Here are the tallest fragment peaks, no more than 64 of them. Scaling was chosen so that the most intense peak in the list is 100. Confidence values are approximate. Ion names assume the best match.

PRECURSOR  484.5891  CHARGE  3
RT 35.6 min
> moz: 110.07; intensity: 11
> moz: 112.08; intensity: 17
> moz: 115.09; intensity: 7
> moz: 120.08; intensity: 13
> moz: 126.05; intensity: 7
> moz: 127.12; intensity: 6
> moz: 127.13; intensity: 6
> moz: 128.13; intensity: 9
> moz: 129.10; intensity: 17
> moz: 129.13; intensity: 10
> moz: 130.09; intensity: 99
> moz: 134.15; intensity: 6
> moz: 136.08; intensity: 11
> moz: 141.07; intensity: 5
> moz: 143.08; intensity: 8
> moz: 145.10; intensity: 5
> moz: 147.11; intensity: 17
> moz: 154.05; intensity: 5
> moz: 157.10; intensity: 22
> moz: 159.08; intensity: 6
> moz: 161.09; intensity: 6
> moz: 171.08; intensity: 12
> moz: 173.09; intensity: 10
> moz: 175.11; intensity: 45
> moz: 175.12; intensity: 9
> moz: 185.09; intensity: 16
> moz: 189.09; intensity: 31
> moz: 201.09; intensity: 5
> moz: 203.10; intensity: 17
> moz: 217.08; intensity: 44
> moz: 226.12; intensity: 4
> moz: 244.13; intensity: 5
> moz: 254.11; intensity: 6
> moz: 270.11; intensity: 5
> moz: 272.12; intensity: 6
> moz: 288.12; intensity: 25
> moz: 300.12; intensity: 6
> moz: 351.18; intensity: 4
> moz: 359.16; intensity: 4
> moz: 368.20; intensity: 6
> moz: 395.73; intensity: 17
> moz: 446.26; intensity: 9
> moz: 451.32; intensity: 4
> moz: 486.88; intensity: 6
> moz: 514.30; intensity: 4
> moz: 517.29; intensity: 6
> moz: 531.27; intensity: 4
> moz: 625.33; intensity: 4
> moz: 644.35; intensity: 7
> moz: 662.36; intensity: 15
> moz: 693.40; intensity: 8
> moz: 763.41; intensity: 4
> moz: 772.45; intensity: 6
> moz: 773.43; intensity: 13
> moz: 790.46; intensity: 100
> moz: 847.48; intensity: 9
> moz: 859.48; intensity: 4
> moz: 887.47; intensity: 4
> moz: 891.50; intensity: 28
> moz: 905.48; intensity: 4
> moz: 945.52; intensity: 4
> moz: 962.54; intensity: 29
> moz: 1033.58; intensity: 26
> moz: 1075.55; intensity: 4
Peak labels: 147.11 -> y1 +K, 693.40 -> y5, 790.46 -> y6 +P, 395.73 -> y6++, 891.50 -> y7 +T, 446.26 -> y7++, 962.54 -> y8 +A, 1033.58 -> y9 +A, 517.29 -> y9++, 625.33 -> y11++ +SE, 203.10 -> b2 +TT, 129.10 -> y1-H2O, 130.09 -> y1-NH3, 773.43 -> y6-NH3, 945.52 -> y8-NH3, 185.09 -> b2-H2O, 272.12 -> b3-H2O, 175.11 -> a2, 115.09 -> internal-AA-CO, 143.08 -> internal-AA, 145.10 -> internal-AT-CO, 161.09 -> internal-TS-CO, 171.08 -> internal-TS-H2O, 173.09 -> internal-AT, 189.09 -> internal-TS, 201.09 -> internal-EA, 217.08 -> internal-SE, 226.12 -> internal-AAT-H2O, 244.13 -> internal-AAT, 270.11 -> internal-SEA-H2O, 288.12 -> internal-SEA, 359.16 -> internal-SEAA, 368.20 -> internal-PNR, 531.27 -> internal-PNRY, 644.35 -> internal-PNRYL, 136.08 -> imm(Y)
Candidate: TTSEAATPNRYLK [0.99]
Molecular formula: C62H102N18O22 | Matched intensity: 76% | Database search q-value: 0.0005 | Stretches of unproven order: S3-E4, N9-L12

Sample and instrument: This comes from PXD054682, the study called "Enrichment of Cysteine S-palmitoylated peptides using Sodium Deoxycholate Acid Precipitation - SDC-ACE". The study's record names Acyrthosiphon pisum and Mus musculus. Sample details: material: tissue membrane protein fraction (pooled TMT mix of six tissues); tmt channels: kidney, heart, brain, liver, brown adipose tissue, white adipose tissue (2 replicates each), tissue mixture; extract: SDC-ACE enriched de-palmitoylated peptides; method: TMTpro labelling, high pH RP fractionation, Orbitrap Exploris 480, HCD; fraction: high pH fraction 03. Enzyme used for proteolysis: trypsin. Acquired with HCD fragmentation.